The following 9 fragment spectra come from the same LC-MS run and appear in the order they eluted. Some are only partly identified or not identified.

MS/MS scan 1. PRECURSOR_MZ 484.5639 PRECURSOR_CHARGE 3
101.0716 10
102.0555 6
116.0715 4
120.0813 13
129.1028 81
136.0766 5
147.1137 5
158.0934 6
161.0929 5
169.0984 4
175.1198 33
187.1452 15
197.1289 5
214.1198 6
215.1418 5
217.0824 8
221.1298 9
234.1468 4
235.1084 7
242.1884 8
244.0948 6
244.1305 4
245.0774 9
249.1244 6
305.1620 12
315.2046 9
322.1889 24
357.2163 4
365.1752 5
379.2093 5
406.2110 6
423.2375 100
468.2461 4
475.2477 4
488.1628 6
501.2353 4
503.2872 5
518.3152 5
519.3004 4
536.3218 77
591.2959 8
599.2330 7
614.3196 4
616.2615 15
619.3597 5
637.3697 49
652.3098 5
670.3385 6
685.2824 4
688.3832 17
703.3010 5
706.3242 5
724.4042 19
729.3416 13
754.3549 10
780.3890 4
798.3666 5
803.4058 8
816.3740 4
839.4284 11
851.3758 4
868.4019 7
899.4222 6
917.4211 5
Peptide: EGNISIN(deam)SGSGNSSK
Certainty: 25%
Other candidates: EGNISINSGSGNSSK picked at isotope +1, 5%; something unlisted, 70%
Fragment assignments (first sequence):
101.0716 10 <unknown>
102.0555 6 <a1>
116.0715 4 <unknown>
120.0813 13 <unknown>
129.1028 81 <y1-H2O>
136.0766 5 <unknown>
147.1137 5 <y1>
158.0934 6 <unknown>
161.0929 5 <y3++>
169.0984 4 <unknown>
175.1198 33 <unknown>
187.1452 15 <unknown>
197.1289 5 <unknown>
214.1198 6 <unknown>
215.1418 5 <unknown>
217.0824 8 <unknown>
221.1298 9 <unknown>
234.1468 4 <y2>
235.1084 7 <unknown>
242.1884 8 <unknown>
244.0948 6 <unknown>
244.1305 4 <unknown>
245.0774 9 <unknown>
249.1244 6 <unknown>
305.1620 12 <unknown>
315.2046 9 <unknown>
322.1889 24 <unknown>
357.2163 4 <unknown>
365.1752 5 <unknown>
379.2093 5 <unknown>
406.2110 6 <unknown>
423.2375 100 <unknown>
468.2461 4 <unknown>
475.2477 4 <unknown>
488.1628 6 <unknown>
501.2353 4 <b5>
503.2872 5 <unknown>
518.3152 5 <unknown>
519.3004 4 <unknown>
536.3218 77 <unknown>
591.2959 8 <unknown>
599.2330 7 <unknown>
614.3196 4 <b6>
616.2615 15 <unknown>
619.3597 5 <unknown>
637.3697 49 <unknown>
652.3098 5 <unknown>
670.3385 6 <unknown>
685.2824 4 <unknown>
688.3832 17 <unknown>
703.3010 5 <unknown>
706.3242 5 <unknown>
724.4042 19 <unknown>
729.3416 13 <b7>
754.3549 10 <unknown>
780.3890 4 <unknown>
798.3666 5 <b8-H2O>
803.4058 8 <unknown>
816.3740 4 <b8>
839.4284 11 <unknown>
851.3758 4 <unknown>
868.4019 7 <unknown>
899.4222 6 <unknown>
917.4211 5 <unknown>

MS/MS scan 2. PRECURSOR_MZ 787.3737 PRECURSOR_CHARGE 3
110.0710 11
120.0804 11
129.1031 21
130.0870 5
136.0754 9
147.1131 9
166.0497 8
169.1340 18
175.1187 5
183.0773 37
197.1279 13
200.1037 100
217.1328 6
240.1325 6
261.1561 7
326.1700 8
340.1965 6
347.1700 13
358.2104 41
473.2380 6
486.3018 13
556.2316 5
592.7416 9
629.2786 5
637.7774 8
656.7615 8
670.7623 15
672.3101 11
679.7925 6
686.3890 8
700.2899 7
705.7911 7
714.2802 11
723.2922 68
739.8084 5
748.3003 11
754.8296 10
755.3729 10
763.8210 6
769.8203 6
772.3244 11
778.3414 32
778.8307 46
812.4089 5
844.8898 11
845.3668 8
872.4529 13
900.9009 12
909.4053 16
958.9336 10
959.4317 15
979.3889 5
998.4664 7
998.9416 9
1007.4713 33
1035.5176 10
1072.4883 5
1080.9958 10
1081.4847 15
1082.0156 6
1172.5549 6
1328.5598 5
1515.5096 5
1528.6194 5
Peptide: AQFPVETNN(deam)GEHYWAEKPNK
Certainty: 80%
Other candidates: AQFPVETN(deam)NGEHYWAEKPNK, 15%
Fragment assignments (first sequence):
110.0710 11 <Imm-H>
120.0804 11 <Imm-F>
129.1031 21 <y1-H2O>
130.0870 5 <y1-NH3>
136.0754 9 <Imm-Y>
147.1131 9 <y1>
166.0497 8 <unknown>
169.1340 18 <int. PV-CO>
175.1187 5 <unknown>
183.0773 37 <b2-NH3>
197.1279 13 <int. PV>
200.1037 100 <b2>
217.1328 6 <unknown>
240.1325 6 <unknown>
261.1561 7 <y2>
326.1700 8 <int. PVE>
340.1965 6 <y3-H2O>
347.1700 13 <b3>
358.2104 41 <y3>
473.2380 6 <int. FPVE>
486.3018 13 <y4>
556.2316 5 <unknown>
592.7416 9 <unknown>
629.2786 5 <unknown>
637.7774 8 <unknown>
656.7615 8 <unknown>
670.7623 15 <unknown>
672.3101 11 <unknown>
679.7925 6 <unknown>
686.3890 8 <y6>
700.2899 7 <unknown>
705.7911 7 <unknown>
714.2802 11 <unknown>
723.2922 68 <unknown>
739.8084 5 <unknown>
748.3003 11 <unknown>
754.8296 10 <unknown>
755.3729 10 <b7-H2O>
763.8210 6 <unknown>
769.8203 6 <unknown>
772.3244 11 <unknown>
778.3414 32 <unknown>
778.8307 46 <unknown>
812.4089 5 <unknown>
844.8898 11 <y14++>
845.3668 8 <unknown>
872.4529 13 <y7>
900.9009 12 <y15-NH3++>
909.4053 16 <y15++>
958.9336 10 <y16++>
959.4317 15 <y16++ iso1>
979.3889 5 <unknown>
998.4664 7 <y17-H2O++>
998.9416 9 <y17-NH3++>
1007.4713 33 <y17++>
1035.5176 10 <y8>
1072.4883 5 <y18-NH3++>
1080.9958 10 <y18++>
1081.4847 15 <unknown>
1082.0156 6 <unknown>
1172.5549 6 <unknown>
1328.5598 5 <unknown>
1515.5096 5 <unknown>
1528.6194 5 <unknown>

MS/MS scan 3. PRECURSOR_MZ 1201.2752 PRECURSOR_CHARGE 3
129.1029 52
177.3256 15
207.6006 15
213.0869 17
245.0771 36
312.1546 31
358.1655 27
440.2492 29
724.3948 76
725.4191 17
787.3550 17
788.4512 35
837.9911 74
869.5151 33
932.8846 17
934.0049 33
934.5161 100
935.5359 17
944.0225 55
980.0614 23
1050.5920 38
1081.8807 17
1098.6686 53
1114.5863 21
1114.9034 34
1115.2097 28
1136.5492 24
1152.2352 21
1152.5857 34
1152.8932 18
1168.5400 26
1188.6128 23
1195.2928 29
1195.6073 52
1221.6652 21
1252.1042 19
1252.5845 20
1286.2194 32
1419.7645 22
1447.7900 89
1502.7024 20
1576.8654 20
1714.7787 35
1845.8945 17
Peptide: DELSLDDQDKNIDAAAPDVKPHDTKPIGEAAAIK picked at isotope +1
Certainty: 40%
Other candidates: DELSLDDQDKN(deam)IDAAAPDVKPHDTKPIGEAAAIK, 25%; DELSLDDQ(deam)DKNIDAAAPDVKPHDTKPIGEAAAIK, 25%
Fragment assignments (first sequence):
129.1029 52 <y1-H2O>
177.3256 15 <unknown>
207.6006 15 <unknown>
213.0869 17 <int. PD>
245.0771 36 <b2>
312.1546 31 <unknown>
358.1655 27 <b3>
440.2492 29 <unknown>
724.3948 76 <y14++>
725.4191 17 <unknown>
787.3550 17 <unknown>
788.4512 35 <y15++>
837.9911 74 <y16++>
869.5151 33 <y9>
932.8846 17 <unknown>
934.0049 33 <unknown>
934.5161 100 <unknown>
935.5359 17 <unknown>
944.0225 55 <y18++>
980.0614 23 <unknown>
1050.5920 38 <y21++>
1081.8807 17 <unknown>
1098.6686 53 <y11>
1114.5863 21 <unknown>
1114.9034 34 <unknown>
1115.2097 28 <unknown>
1136.5492 24 <unknown>
1152.2352 21 <unknown>
1152.5857 34 <unknown>
1152.8932 18 <unknown>
1168.5400 26 <unknown>
1188.6128 23 <unknown>
1195.2928 29 <parent-NH3+++>
1195.6073 52 <unknown>
1221.6652 21 <y24++>
1252.1042 19 <b23++>
1252.5845 20 <unknown>
1286.2194 32 <unknown>
1419.7645 22 <unknown>
1447.7900 89 <y14>
1502.7024 20 <unknown>
1576.8654 20 <unknown>
1714.7787 35 <b16>
1845.8945 17 <unknown>

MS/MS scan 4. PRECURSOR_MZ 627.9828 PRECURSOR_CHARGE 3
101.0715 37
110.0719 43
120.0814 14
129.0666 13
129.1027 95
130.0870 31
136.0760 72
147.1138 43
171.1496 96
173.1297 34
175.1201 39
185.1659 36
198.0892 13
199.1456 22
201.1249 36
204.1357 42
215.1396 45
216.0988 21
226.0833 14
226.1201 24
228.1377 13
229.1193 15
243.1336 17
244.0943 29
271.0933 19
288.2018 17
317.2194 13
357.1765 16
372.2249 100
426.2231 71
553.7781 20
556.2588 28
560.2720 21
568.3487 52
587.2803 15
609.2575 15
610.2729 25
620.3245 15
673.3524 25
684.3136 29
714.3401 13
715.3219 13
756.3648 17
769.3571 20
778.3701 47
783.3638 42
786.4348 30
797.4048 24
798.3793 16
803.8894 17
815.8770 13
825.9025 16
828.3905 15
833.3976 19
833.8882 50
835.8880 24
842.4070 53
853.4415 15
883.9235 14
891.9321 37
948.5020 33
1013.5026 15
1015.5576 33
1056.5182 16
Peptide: VVQTQIAVEGDATTNLGK with a calcium ion in place of two protons (+37.947 Da) (unlocalised)
Certainty: 40%
Other candidates: something unlisted, 60%
Fragment assignments:
101.0715 37 <Imm-Q>
110.0719 43 <unknown>
120.0814 14 <unknown>
129.0666 13 <unknown>
129.1027 95 <y1-H2O>
130.0870 31 <y1-NH3>
136.0760 72 <unknown>
147.1138 43 <y1>
171.1496 96 <a2>
173.1297 34 <unknown>
175.1201 39 <unknown>
185.1659 36 <unknown>
198.0892 13 <unknown>
199.1456 22 <b2>
201.1249 36 <unknown>
204.1357 42 <y2>
215.1396 45 <unknown>
216.0988 21 <unknown>
226.0833 14 <unknown>
226.1201 24 <unknown>
228.1377 13 <unknown>
229.1193 15 <unknown>
243.1336 17 <unknown>
244.0943 29 <int. GDA>
271.0933 19 <unknown>
288.2018 17 <unknown>
317.2194 13 <y3>
357.1765 16 <unknown>
372.2249 100 <unknown>
426.2231 71 <unknown>
553.7781 20 <unknown>
556.2588 28 <unknown>
560.2720 21 <unknown>
568.3487 52 <unknown>
587.2803 15 <unknown>
609.2575 15 <unknown>
610.2729 25 <unknown>
620.3245 15 <unknown>
673.3524 25 <unknown>
684.3136 29 <unknown>
714.3401 13 <unknown>
715.3219 13 <unknown>
756.3648 17 <unknown>
769.3571 20 <y15-H2O++>
778.3701 47 <y15++>
783.3638 42 <unknown>
786.4348 30 <unknown>
797.4048 24 <unknown>
798.3793 16 <unknown>
803.8894 17 <unknown>
815.8770 13 <unknown>
825.9025 16 <unknown>
828.3905 15 <unknown>
833.3976 19 <y16-H2O++>
833.8882 50 <y16-NH3++>
835.8880 24 <unknown>
842.4070 53 <y16++>
853.4415 15 <unknown>
883.9235 14 <unknown>
891.9321 37 <y17++>
948.5020 33 <unknown>
1013.5026 15 <unknown>
1015.5576 33 <unknown>
1056.5182 16 <unknown>

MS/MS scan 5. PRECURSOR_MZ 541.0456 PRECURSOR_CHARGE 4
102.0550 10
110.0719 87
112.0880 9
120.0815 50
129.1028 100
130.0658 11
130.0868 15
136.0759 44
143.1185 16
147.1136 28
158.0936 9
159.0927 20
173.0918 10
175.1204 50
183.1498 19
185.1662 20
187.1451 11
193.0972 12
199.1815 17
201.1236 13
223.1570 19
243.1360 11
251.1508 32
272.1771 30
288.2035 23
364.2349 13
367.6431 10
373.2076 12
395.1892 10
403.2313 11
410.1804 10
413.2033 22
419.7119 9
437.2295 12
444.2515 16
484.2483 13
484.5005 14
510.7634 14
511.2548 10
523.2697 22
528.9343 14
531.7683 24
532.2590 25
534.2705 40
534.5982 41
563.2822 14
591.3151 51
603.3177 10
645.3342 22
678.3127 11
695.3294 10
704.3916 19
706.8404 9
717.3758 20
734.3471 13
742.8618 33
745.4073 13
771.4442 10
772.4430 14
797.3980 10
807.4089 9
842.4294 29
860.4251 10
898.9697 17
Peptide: ILHLAKPFDRHDWQIDR picked at isotope +1
Certainty: 99%
Other candidates: -
Formula: C99H150N30O25 | Calculated monoisotopic mass: 2159.1388 Da | Share of listed intensity explained: 31% | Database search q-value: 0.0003 | Order taken from the database: A5-K6, P7-D9, R10-D12, W13-Q14, I15-D16
Fragment assignments:
102.0550 10 <unknown>
110.0719 87 <Imm-H>
112.0880 9 <Imm-R-NH3>
120.0815 50 <Imm-F>
129.1028 100 <unknown>
130.0658 11 <unknown>
130.0868 15 <unknown>
136.0759 44 <unknown>
143.1185 16 <unknown>
147.1136 28 <unknown>
158.0936 9 <y1-NH3>
159.0927 20 <Imm-W>
173.0918 10 <unknown>
175.1204 50 <y1>
183.1498 19 <unknown>
185.1662 20 <unknown>
187.1451 11 <unknown>
193.0972 12 <unknown>
199.1815 17 <a2>
201.1236 13 <unknown>
223.1570 19 <unknown>
243.1360 11 <unknown>
251.1508 32 <unknown>
272.1771 30 <unknown>
288.2035 23 <unknown>
364.2349 13 <b3>
367.6431 10 <unknown>
373.2076 12 <unknown>
395.1892 10 <unknown>
403.2313 11 <y3>
410.1804 10 <unknown>
413.2033 22 <unknown>
419.7119 9 <unknown>
437.2295 12 <unknown>
444.2515 16 <unknown>
484.2483 13 <unknown>
484.5005 14 <unknown>
510.7634 14 <unknown>
511.2548 10 <unknown>
523.2697 22 <unknown>
528.9343 14 <unknown>
531.7683 24 <unknown>
532.2590 25 <unknown>
534.2705 40 <unknown>
534.5982 41 <unknown>
563.2822 14 <y8++>
591.3151 51 <unknown>
603.3177 10 <unknown>
645.3342 22 <y15+++>
678.3127 11 <unknown>
695.3294 10 <unknown>
704.3916 19 <unknown>
706.8404 9 <unknown>
717.3758 20 <y5>
734.3471 13 <y11-NH3++>
742.8618 33 <y11++>
745.4073 13 <unknown>
771.4442 10 <unknown>
772.4430 14 <unknown>
797.3980 10 <unknown>
807.4089 9 <unknown>
842.4294 29 <y13++>
860.4251 10 <unknown>
898.9697 17 <y14++>

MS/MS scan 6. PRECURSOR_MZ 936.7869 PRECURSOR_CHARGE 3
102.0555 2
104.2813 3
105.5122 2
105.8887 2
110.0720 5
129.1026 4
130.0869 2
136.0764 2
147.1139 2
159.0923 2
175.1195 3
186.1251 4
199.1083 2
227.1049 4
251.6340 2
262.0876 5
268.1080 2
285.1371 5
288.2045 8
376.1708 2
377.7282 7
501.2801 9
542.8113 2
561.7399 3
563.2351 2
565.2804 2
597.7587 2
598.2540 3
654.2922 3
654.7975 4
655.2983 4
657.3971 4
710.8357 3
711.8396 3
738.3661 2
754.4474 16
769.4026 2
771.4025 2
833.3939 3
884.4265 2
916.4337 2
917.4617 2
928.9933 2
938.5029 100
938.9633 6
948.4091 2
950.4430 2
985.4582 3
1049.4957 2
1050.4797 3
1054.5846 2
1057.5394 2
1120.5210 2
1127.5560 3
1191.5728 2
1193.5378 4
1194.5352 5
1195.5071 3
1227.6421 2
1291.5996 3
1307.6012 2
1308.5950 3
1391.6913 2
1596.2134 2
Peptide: none found

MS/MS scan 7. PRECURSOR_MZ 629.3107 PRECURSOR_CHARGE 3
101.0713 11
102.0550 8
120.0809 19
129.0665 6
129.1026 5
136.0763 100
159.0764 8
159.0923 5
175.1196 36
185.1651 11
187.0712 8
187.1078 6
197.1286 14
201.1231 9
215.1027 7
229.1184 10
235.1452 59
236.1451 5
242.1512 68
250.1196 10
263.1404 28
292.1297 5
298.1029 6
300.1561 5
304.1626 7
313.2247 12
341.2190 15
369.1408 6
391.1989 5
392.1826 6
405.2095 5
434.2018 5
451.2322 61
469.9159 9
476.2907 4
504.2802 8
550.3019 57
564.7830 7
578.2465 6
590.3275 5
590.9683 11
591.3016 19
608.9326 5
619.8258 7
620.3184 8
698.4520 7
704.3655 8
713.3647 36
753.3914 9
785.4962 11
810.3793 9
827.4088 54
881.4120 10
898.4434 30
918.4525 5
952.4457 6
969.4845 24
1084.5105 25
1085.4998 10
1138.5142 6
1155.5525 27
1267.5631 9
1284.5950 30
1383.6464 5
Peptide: no reliable match

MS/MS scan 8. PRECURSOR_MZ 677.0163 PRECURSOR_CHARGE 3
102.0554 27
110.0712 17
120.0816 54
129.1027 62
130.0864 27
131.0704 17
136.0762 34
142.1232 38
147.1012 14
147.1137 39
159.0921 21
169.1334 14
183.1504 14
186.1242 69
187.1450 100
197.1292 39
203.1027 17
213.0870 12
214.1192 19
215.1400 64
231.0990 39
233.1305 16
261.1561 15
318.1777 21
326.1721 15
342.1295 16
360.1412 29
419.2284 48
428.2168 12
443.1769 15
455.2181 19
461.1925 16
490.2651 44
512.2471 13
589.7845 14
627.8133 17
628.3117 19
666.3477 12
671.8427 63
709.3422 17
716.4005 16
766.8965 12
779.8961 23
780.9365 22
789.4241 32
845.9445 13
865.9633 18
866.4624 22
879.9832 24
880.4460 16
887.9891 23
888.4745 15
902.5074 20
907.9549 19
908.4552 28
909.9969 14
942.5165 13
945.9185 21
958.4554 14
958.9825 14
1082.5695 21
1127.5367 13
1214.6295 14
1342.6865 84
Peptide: unidentified

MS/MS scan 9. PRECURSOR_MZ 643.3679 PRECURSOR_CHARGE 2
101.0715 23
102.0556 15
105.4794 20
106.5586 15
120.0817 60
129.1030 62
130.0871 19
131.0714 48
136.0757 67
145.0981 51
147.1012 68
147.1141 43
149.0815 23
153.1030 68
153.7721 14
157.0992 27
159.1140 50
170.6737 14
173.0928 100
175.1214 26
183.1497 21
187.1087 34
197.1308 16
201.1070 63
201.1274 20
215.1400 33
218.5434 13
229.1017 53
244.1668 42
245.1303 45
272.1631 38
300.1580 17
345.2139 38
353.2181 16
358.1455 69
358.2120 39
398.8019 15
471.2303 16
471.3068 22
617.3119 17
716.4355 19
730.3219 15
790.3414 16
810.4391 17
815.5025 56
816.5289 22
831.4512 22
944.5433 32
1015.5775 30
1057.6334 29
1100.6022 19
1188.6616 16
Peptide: PMELPFIITPK
Certainty: 99%
Other candidates: -
Formula: C62H100N12O15S | Calculated monoisotopic mass: 1284.7152 Da | Error: +4.7 ppm | Share of listed intensity explained: 36% | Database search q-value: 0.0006 | Order taken from the database: P5-I8
Fragment assignments:
101.0715 23 <unknown>
102.0556 15 <Imm-E>
105.4794 20 <unknown>
106.5586 15 <unknown>
120.0817 60 <Imm-F>
129.1030 62 <y1-H2O>
130.0871 19 <y1-NH3>
131.0714 48 <unknown>
136.0757 67 <unknown>
145.0981 51 <unknown>
147.1012 68 <unknown>
147.1141 43 <y1>
149.0815 23 <unknown>
153.1030 68 <unknown>
153.7721 14 <unknown>
157.0992 27 <unknown>
159.1140 50 <unknown>
170.6737 14 <unknown>
173.0928 100 <unknown>
175.1214 26 <unknown>
183.1497 21 <unknown>
187.1087 34 <unknown>
197.1308 16 <unknown>
201.1070 63 <a2>
201.1274 20 <unknown>
215.1400 33 <unknown>
218.5434 13 <unknown>
229.1017 53 <b2>
244.1668 42 <y2>
245.1303 45 <unknown>
272.1631 38 <unknown>
300.1580 17 <unknown>
345.2139 38 <y3>
353.2181 16 <unknown>
358.1455 69 <b3>
358.2120 39 <int. LPF>
398.8019 15 <unknown>
471.2303 16 <b4>
471.3068 22 <unknown>
617.3119 17 <unknown>
716.4355 19 <unknown>
730.3219 15 <unknown>
790.3414 16 <unknown>
810.4391 17 <unknown>
815.5025 56 <y7>
816.5289 22 <unknown>
831.4512 22 <unknown>
944.5433 32 <unknown>
1015.5775 30 <unknown>
1057.6334 29 <y9>
1100.6022 19 <unknown>
1188.6616 16 <y10>

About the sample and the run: Source species: Saccharomyces cerevisiae. The study screens AMPylated (and phosphorylated) proteins in yeast mitochondria from wild-type cells and cells lacking the SelO-family AMPylase Fmp40. Percoll-purified mitochondria from both strains were analysed label-free, alongside Trx3-myc pull-downs from both backgrounds. A role for Atp16 serine 29 modification in ATP synthase coupling was then tested with point mutants. Experimental condition: material: mitochondria; genotype: fmp40 deletion; method: Orbitrap Exploris 480, DDA positive mode. Digestion was done with trypsin. Which fragmentation method? HCD.